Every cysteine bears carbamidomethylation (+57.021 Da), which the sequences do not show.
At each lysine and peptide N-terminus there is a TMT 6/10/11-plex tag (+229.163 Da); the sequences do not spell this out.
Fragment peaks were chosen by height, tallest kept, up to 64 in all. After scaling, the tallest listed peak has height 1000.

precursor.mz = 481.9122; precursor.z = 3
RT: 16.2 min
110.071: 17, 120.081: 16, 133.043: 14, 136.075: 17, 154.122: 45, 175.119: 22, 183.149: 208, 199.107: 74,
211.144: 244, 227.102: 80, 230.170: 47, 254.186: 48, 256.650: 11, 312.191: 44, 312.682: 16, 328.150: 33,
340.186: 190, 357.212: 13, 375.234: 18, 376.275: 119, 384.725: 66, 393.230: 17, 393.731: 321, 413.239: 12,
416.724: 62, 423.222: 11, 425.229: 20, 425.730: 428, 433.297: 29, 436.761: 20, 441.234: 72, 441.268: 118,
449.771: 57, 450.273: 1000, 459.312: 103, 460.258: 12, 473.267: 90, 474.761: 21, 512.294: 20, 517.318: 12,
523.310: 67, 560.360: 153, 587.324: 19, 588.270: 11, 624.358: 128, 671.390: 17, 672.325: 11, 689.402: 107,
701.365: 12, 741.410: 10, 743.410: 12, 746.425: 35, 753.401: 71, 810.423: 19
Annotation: y1 (175.119), y3 (375.234), y4 (512.294), y4^2 (256.650), y5 (672.325), b3 (587.324), b4 (701.365), y5-17^2 (328.150), immonium H (110.071), immonium C(cam) (133.043), whole tag (230.170)
Candidate: DLENACHSLR
Assignment confidence: 0.90
Matched intensity: 5%; Bond coverage: 6 of 9; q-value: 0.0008; Observed mass: 1442.715 Da; Residues the ladder does not order: D1-E3, S8-L9

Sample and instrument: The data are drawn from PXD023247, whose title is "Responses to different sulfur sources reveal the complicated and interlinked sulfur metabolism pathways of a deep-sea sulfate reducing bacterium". Taxon: Oceanidesulfovibrio marinus. Sample conditions: run type: fraction series; strain: CS1; material: cells. Cleavage enzyme: trypsin. Instrument: Q Exactive Plus, HCD.